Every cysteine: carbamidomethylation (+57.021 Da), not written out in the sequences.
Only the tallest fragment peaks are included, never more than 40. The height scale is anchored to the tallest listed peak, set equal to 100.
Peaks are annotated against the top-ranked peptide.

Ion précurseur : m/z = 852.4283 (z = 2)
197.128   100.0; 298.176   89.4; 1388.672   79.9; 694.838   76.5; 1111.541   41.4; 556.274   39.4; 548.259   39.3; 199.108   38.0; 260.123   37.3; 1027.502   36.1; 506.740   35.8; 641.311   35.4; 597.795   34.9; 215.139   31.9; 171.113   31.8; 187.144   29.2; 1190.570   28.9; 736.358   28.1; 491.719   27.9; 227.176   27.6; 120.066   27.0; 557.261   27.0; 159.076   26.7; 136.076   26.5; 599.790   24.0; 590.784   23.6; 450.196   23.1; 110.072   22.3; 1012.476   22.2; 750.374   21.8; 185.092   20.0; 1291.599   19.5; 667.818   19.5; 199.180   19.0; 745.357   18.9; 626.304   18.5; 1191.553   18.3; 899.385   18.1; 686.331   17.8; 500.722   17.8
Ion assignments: {"y1 +T": 120.066, "y10": 1027.502, "y11 +Y": 1190.570, "y13 +PT": 1388.672, "y13^2+": 694.838, "y14^2+ +T": 745.357, "b2 +LT": 215.139, "y3-18": 260.123, "y13-17^2+": 686.331, "y14-18^2+": 736.358, "b2-18": 197.128, "b3-18": 298.176, "a2": 187.144, "int SA": 159.076, "int TP-28": 171.113, "int TP": 199.108, "H immonium": 110.072, "Y immonium": 136.076}
Rank 1: LTTPTYGDLN(+0.98)HLVSAT
Confidence in the match: probable
Modified residues: deamidation on N10; Mass error: +0.4 ppm; Matched intensity: 57%; Backbone bonds with an ion: 5 of 15; Residues the ladder does not order: L1-T2, P4-T5, G7-A15

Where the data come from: Organism(s): Homo sapiens. Ion dissociation was performed by HCD.